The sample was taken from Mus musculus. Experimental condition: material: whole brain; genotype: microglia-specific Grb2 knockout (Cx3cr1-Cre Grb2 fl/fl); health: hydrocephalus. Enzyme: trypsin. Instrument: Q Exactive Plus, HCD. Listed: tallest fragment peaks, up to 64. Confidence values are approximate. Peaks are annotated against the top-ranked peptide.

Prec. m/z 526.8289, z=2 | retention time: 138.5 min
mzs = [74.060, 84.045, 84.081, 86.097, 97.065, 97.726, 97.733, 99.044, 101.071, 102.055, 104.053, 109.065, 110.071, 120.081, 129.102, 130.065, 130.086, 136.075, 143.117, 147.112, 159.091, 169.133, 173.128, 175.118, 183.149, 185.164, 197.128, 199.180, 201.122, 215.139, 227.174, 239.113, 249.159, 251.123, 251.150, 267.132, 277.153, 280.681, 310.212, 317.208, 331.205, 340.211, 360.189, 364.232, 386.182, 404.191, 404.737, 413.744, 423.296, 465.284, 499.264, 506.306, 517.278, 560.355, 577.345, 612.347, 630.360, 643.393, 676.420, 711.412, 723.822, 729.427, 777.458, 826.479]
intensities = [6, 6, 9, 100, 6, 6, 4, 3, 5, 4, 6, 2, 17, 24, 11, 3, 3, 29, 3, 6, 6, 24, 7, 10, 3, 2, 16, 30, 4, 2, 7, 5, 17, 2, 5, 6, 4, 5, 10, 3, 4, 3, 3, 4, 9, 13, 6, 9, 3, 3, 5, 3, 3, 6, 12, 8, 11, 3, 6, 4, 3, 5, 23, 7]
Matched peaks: y2 +TF at 267.13, y3 +H at 404.19, y4 +I at 517.28, y5 +L at 630.36, y6 +V at 729.43, y7 +P at 826.48, y7++ at 413.74, b2 +LL at 227.17, b4 +PV at 423.30, y3-H2O at 386.18, y4-H2O at 499.26, y5-H2O at 612.35, y6-H2O at 711.41, y7-H2O++ at 404.74, a2 at 199.18, PV-CO internal at 169.13, PV internal at 197.13, HT internal at 239.11, IH internal at 251.15, LPV internal at 310.21, LIH internal at 364.23, LIHT internal at 465.28, PVLIH internal at 560.36, T immonium at 74.06, L/I immonium at 86.10, H immonium at 110.07, F immonium at 120.08
Putative peptide: LLPVLIHTF, 0.99
Mods: none
Bonds covered: 6 of 8
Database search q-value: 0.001
Protein's organism: Mus musculus
Measured neutral mass: 1051.643 Da